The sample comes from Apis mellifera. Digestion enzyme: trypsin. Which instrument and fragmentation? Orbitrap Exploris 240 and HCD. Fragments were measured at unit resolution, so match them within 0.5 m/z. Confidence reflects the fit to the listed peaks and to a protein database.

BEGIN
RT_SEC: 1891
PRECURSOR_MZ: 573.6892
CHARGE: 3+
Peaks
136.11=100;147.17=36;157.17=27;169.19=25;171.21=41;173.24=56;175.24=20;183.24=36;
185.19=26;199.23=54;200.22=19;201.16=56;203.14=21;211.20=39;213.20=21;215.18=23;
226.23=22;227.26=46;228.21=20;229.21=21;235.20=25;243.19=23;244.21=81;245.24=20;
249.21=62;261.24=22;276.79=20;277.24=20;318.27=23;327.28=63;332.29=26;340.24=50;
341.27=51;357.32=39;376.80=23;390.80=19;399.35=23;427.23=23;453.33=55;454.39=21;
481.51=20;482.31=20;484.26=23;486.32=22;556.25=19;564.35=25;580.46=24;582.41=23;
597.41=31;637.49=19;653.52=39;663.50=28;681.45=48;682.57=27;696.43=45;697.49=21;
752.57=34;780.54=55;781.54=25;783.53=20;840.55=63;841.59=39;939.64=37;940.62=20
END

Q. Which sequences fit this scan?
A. RKPVTVVVGSPLELPK - 0.99

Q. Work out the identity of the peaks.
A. y1 147.17; y2-H2O 226.23; y2 244.21; b6 2+ 341.27; y3 357.32; b7 2+ 390.80; b4 481.51; y4 486.32; b5-H2O 564.35; b5 582.41; b6-H2O 663.50; b6 681.45; b6 13C 682.57; y6 696.43; y6 13C 697.49; b7 780.54; b7 13C 781.54; y7 783.53; y8 840.55; y8 13C 841.59; y9 939.64; y9 13C 940.62

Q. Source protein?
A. Acyltransferase (409905, A0A7M7R5S2), residues 290 to 305.

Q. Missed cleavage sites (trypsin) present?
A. The number of missed sites is 1: after R1.

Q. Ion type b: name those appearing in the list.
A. b4, b5, b6 and b7.

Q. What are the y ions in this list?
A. y1, y2, y3, y4, y6, y7, y8 and y9.